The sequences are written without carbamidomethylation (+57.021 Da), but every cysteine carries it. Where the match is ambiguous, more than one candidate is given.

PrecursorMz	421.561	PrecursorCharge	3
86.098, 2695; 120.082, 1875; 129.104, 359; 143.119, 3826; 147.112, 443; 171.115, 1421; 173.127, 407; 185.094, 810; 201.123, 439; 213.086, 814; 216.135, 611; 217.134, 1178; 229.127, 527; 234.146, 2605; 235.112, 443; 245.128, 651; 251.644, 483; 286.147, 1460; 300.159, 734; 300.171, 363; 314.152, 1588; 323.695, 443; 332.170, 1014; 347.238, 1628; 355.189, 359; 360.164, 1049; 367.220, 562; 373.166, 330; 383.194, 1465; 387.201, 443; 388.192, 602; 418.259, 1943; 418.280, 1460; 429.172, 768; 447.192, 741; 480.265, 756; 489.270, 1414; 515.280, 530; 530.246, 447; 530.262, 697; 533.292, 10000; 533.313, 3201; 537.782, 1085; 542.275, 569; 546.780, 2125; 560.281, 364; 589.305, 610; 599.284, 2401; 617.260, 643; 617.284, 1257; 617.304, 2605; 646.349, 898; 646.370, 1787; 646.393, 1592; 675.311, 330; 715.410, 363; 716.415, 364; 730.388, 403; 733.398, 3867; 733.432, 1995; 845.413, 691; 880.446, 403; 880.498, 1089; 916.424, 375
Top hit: GIDPFSLDALSK (0.99)
Intensity explained: 61%; Bonds covered: 10 of 11; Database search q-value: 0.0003; Protein match: T-complex protein 1 subunit zeta (CCT6A, P40227); Order not shown by the fragments: G1-I2
Ions assigned: 533.292 y5; 733.398 y7; 143.119 a2; 86.098 imm. L/I; 234.146 y2; 599.284 b6-18; 546.780 y10^2; 418.259 y4; 120.082 imm. F; 646.370 y6; 383.194 b4; 171.115 b2; 489.270 y9^2; 617.284 b6; 217.134 internal-PF-28; 537.782 y10-18^2; 213.086 internal-DP; 480.265 y9-18^2; 530.262 b5; 845.413 b8; 245.128 internal-PF; 216.135 y2-18; 515.280 y5-18; 147.112 y1; 323.695 y6^2; 201.123 y4-17^2; 730.388 b7; 916.424 b9; 715.410 y7-18

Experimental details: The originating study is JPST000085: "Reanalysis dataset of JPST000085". Sample source (organism): Homo sapiens. Experimental condition: strain: 585A1 induced pluripotent stem cell line; material: cells. Enzymatic digestion was performed using trypsin. For these measurements the instrument was TripleTOF 5600.